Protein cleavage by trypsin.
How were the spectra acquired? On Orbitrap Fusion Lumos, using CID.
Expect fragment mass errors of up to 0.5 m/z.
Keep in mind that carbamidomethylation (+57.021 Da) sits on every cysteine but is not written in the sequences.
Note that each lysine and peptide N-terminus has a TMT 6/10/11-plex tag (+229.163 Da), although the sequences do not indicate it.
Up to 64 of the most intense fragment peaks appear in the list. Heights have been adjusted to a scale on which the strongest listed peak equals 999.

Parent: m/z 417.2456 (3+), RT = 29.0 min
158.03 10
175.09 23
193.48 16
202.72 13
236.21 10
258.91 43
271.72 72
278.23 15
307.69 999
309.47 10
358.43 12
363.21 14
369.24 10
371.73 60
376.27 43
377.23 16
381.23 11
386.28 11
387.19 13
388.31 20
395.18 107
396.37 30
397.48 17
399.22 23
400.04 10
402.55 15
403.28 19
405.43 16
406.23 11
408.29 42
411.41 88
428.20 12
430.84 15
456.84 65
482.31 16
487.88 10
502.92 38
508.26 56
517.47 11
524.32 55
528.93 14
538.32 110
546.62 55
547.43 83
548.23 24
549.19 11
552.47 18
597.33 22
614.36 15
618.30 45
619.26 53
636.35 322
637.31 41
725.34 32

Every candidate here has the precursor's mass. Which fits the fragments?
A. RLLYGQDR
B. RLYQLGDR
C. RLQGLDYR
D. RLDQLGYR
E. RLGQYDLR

Option D. Matched ions (b and y): 6 for A, 5 for B, 7 for C, 13 for D and 7 for E.

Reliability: 99%
Annotation: 175.09 y1; 395.18 y3; 508.26 y4; 636.35 y5; 376.27 y6++; 307.69 b3++; 371.73 b4++; 456.84 b6++; 538.32 b7++; 597.33 b3-NH3; 411.41 parent-H2O+++; 396.37 y3 M+1; 637.31 y5 M+1